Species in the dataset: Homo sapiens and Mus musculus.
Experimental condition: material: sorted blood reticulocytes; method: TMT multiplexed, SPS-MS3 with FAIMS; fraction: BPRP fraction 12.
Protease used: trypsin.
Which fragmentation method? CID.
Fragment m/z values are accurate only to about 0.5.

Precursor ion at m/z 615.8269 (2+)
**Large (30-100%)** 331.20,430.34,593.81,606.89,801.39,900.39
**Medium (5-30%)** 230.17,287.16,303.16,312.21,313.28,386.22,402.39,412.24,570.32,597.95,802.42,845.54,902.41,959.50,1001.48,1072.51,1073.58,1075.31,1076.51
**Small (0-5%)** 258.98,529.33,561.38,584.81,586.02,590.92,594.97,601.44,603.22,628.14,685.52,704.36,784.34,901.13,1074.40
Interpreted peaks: 801.39 is y8 | 430.34 is b2 | 331.20 is b1 | 606.89 is p-H2O++ | 900.39 is y9 | 959.50 is b8 | 412.24 is b2-H2O | 402.39 is a2 | 303.16 is a1 | 845.54 is b6 | 802.42 is y8 M+1 | 386.22 is y4 | 902.41 is b7 | 312.21 is y3-NH3 | 603.22 is y6 | 529.33 is y5-NH3 | 685.52 is b5 | 704.36 is y7 | 784.34 is y8-NH3
Peptide matches:
1. [TMT6plex]-TVPTGC[Carbamidomethyl]GGPR (0.99)
Formula: C48[13C]4H88N15[15N]O16S
Calculated mass: 1229.6389 Da
Matched intensity: 66%
Backbone bonds with an ion: 8 of 9
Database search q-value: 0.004
Precursor neutral mass: 1229.639 Da
Specificity: one end was not made by the enzyme
Order not shown by the fragments: P9-R10